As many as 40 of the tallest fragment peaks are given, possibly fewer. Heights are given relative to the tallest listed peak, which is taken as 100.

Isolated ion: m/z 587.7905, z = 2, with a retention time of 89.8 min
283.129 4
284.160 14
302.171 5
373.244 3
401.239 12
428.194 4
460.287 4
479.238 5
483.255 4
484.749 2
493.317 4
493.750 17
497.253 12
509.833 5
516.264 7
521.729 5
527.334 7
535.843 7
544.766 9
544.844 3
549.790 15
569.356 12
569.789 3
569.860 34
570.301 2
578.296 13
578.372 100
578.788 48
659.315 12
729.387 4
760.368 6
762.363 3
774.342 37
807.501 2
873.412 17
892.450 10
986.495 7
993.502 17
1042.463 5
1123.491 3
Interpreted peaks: 578.788 [precursor-18(2+)], 774.342 [y6], 873.412 [y7], 993.502 [b9], 493.750 [y8(2+)], 284.160 [b3-18], 659.315 [y5], 401.239 [b4], 497.253 [b9(2+)], 892.450 [b8], 516.264 [b5], 986.495 [y8], 302.171 [b3], 729.387 [b7], 283.129 [y2], 373.244 [a4], 484.749 [y8-18(2+)]
Peptide call: STLVDGRYTY
ID confidence: very strong
Could also be: none in contention
Modified residues: none | Monoisotopic mass: 1173.5666 Da | Explained intensity: 47% | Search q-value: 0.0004 | Protein: Ubiquitin carboxyl-terminal hydrolase 24 (USP24, Q9UPU5) | Protein positions: 695-704 | Species: Homo sapiens | Order taken from the database: S1-T2, G6-R7

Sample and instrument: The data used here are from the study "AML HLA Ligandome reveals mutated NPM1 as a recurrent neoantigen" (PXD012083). Sample from Homo sapiens. The sample: material: peripheral blood mononuclear cells; clinical group: acute myeloid leukemia; extract: HLA-bound peptides (immunoprecipitation). Note that the peptides were measured with no protease digestion. The method of fragmentation was CID.